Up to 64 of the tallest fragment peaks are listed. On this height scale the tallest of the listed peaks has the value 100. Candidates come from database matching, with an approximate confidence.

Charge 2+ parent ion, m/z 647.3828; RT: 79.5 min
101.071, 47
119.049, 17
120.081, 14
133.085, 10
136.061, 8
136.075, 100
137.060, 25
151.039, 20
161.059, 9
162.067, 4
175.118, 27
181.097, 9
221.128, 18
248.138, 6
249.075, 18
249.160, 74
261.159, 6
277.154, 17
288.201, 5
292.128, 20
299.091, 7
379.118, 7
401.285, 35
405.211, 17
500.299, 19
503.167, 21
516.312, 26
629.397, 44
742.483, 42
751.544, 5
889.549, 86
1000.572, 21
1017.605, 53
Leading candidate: LYQFLLDLLR (99%)
Formula: C63H100N14O15
Calculated mass: 1292.7493 Da
Precursor error: +1.4 ppm
Explained intensity: 78%
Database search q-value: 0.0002
Source protein: Transcription factor PU.1 (SPI1, P17947)
Organism: Homo sapiens
Measured neutral mass: 1292.751 Da
Residues whose order the peaks leave open: L1-Y2
Fragment assignments:
101.071, 47 = immonium Q
119.049, 17 = unknown
120.081, 14 = immonium F
133.085, 10 = unknown
136.061, 8 = unknown
136.075, 100 = immonium Y
137.060, 25 = unknown
151.039, 20 = unknown
161.059, 9 = unknown
162.067, 4 = unknown
175.118, 27 = y1
181.097, 9 = unknown
221.128, 18 = unknown
248.138, 6 = unknown
249.075, 18 = unknown
249.160, 74 = a2
261.159, 6 = internal FL
277.154, 17 = b2
288.201, 5 = y2
292.128, 20 = internal YQ
299.091, 7 = unknown
379.118, 7 = unknown
401.285, 35 = y3
405.211, 17 = b3
500.299, 19 = y8-H2O^2+
503.167, 21 = unknown
516.312, 26 = y4
629.397, 44 = y5
742.483, 42 = y6
751.544, 5 = unknown
889.549, 86 = y7
1000.572, 21 = y8-NH3
1017.605, 53 = y8

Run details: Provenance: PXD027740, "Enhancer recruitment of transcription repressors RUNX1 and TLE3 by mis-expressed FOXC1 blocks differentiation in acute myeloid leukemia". Sampled organism(s): Homo sapiens. The sample: strain: Fujioka; material: cultured cells, crosslinked nuclear lysate; clinical group: acute myeloid leukemia; treatment: FOXC1 antibody pull-down; extract: RIME immunoprecipitate. Protein digestion was performed with trypsin. Instrument and fragmentation method: Q Exactive, HCD.